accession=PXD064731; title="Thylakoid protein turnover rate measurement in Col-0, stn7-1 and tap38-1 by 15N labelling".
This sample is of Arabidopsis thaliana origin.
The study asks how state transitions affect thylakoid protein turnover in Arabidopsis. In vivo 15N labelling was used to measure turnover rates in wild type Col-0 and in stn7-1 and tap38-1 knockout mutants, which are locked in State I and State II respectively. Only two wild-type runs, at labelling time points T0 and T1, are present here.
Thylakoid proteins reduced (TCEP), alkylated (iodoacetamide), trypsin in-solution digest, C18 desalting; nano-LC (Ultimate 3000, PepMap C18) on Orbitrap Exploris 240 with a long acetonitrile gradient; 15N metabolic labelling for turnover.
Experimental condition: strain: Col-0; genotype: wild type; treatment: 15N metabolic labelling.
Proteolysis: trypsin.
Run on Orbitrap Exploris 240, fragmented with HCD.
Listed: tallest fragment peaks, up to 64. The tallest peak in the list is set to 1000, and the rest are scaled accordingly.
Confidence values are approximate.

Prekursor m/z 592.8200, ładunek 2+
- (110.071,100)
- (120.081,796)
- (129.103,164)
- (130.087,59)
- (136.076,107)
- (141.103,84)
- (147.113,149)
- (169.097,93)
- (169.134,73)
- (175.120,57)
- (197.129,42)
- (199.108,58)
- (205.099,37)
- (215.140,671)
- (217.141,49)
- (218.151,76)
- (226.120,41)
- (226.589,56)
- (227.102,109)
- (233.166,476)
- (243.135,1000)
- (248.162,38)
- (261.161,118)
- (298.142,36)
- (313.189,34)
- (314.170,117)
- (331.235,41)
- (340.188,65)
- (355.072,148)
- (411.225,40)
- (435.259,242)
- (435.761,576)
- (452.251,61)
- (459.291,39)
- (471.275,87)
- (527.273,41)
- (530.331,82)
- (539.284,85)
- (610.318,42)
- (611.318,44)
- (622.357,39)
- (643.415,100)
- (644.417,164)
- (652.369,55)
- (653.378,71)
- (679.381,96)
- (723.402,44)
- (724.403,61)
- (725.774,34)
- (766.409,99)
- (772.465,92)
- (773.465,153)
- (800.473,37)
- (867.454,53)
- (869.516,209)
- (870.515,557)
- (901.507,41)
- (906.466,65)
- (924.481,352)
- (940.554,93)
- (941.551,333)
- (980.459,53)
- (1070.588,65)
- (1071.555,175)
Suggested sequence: IFGTSGGIGFTK (0.99)
Modifications: none
Calculated mass: 1183.6237 Da
Bonds covered: 9 of 11
Observed mass: 1183.625 Da
Peptide ends: one end was not made by the enzyme
Residues the ladder does not order: G7-I8, G9-F10
Ion assignments: 120.081 = Imm-F, 233.166 = a2, 924.481 = y10, 1071.555 = y11, 129.103 = y1-H2O, 147.113 = y1, 261.161 = b2, 766.409 = y8, 679.381 = y7, 340.188 = y7^2+, 906.466 = y10-H2O, 452.251 = y4, 130.087 = y1-NH3, 867.454 = y9, 527.273 = y11-H2O^2+, 622.357 = y6, 248.162 = y2